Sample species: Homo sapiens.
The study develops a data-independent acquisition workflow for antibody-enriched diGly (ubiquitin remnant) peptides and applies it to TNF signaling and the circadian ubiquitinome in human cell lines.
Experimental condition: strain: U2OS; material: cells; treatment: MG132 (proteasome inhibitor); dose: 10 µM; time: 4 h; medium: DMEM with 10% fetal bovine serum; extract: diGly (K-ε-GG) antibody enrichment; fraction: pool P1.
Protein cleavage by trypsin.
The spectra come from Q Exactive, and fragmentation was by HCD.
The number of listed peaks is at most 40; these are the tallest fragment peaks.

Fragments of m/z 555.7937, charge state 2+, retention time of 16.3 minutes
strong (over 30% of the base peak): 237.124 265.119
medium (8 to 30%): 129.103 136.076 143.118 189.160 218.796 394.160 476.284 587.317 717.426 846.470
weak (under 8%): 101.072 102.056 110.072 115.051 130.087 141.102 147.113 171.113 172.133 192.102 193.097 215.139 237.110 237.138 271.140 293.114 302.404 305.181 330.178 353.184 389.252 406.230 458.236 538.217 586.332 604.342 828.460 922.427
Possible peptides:
1) TYELQSK(+114.04)K (firm, 99%)
Mods: a diglycine remnant of ubiquitin on K7 | Chemical formula: C48H79N13O17 | Theoretical neutral mass: 1109.5717 Da | Intensity explained: 75% | Cleavages seen: 6 of 7
Assigned peaks:
| m/z | ion |
|---|---|
| 237.124 | a2 |
| 265.119 | b2 |
| 846.470 | y6 |
| 717.426 | y5 |
| 476.284 | y3 |
| 129.103 | y1-18 |
| 136.076 | imm. Y |
| 587.317 | y4-17 |
| 394.160 | b3 |
| 147.113 | y1 |
| 389.252 | y2 |
| 130.087 | y1-17 |
| 828.460 | y6-18 |
| 101.072 | imm. Q |
| 604.342 | y4 |
| 293.114 | int. YE |
| 586.332 | y4-18 |
| 330.178 | int. SK(+114.04) |
| 102.056 | imm. E |
| 458.236 | int. QSK(+114.04) |